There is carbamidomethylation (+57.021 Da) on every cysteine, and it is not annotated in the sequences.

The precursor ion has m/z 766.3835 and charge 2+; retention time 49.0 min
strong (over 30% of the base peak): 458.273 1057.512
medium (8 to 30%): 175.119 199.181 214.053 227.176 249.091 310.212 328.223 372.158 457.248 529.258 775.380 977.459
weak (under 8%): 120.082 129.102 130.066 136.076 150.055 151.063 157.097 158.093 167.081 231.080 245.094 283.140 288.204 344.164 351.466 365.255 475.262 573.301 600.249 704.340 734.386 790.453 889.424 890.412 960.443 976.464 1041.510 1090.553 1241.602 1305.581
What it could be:
* ILTM(ox)PANAMDPSVR	very high, 99%
PTMs: oxidation on M4; Cleavages seen: 9 of 13; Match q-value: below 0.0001; Species: Paracoccus denitrificans; Neutral mass: 1530.752 Da; Residues the ladder does not order: P5-A6, P11-V13
Peaks accounted for:
- 158.093: y1-17
- 175.119: y1
- 199.181: a2
- 227.176: b2
- 231.080: TM(ox)-18 internal
- 245.094: M(ox)P internal
- 249.091: TM(ox) internal
- 283.140: PAN internal
- 310.212: b3-18
- 328.223: b3
- 457.248: b4-18
- 458.273: y4
- 475.262: b4
- 529.258: y10^2+
- 573.301: y5
- 600.249: PANAMD internal
- 704.340: y6
- 734.386: prec-64^2+
- 775.380: y7
- 889.424: y8
- 1057.512: y10
- 1241.602: y12-64

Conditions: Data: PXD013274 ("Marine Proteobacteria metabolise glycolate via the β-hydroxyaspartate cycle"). Origin (species): Paracoccus denitrificans PD1222. Experimental condition: strain: PD1222; material: cells; time: mid-exponential phase; extract: SDS lysate, tryptic peptides (SP3). Digestion protease: trypsin. The instrument used was Q Exactive.